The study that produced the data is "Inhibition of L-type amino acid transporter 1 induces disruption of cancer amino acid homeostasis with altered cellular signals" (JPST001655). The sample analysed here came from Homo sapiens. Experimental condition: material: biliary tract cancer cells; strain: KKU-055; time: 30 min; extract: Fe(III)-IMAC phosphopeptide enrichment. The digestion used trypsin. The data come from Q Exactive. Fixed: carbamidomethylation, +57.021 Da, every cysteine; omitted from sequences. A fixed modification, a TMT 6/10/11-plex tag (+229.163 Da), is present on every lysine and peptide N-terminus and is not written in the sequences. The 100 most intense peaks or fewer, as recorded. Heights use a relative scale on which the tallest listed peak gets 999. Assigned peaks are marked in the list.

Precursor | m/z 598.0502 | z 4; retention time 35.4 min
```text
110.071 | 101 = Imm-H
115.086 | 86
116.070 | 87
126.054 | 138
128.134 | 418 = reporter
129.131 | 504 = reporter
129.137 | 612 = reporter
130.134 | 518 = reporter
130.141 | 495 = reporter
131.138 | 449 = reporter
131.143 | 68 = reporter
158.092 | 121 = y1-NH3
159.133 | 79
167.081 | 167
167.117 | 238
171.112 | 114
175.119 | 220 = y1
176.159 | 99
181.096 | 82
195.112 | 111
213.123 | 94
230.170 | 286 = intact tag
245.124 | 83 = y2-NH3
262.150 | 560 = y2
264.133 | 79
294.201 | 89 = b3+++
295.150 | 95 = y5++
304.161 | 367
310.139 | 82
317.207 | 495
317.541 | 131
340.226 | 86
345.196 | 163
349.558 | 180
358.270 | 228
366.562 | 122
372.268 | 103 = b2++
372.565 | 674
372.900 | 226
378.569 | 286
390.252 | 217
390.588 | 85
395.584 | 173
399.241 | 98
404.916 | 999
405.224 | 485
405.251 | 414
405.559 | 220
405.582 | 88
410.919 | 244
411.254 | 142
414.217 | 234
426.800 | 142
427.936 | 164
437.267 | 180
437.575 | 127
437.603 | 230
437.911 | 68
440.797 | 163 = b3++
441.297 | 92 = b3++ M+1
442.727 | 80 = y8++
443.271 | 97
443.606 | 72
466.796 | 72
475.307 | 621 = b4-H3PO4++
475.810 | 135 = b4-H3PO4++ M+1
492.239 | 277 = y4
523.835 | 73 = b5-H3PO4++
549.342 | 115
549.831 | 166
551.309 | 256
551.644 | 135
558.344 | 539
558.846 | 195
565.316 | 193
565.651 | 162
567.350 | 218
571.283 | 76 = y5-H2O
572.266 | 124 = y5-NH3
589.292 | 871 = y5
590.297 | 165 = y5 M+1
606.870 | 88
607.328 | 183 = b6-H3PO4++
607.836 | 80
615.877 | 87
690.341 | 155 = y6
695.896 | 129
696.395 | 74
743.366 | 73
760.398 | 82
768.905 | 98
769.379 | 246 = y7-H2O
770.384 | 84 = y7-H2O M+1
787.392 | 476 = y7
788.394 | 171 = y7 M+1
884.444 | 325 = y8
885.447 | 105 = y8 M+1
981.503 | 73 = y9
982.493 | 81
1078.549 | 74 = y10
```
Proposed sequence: RKHS[Phospho]PS[Phospho]PPPPTPTESR (0.99)
Modifications: phosphorylation on S4 and phosphorylation on S6 | Elemental formula: C92[13C]8H165N27[15N]2O34P2 | Theoretical neutral mass: 2388.1758 Da | Share of listed intensity explained: 44% | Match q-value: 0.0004 | From protein: SWI/SNF complex subunit SMARCC1 (SMARCC1, Q92922) | Residues: 325-340 | Species: Homo sapiens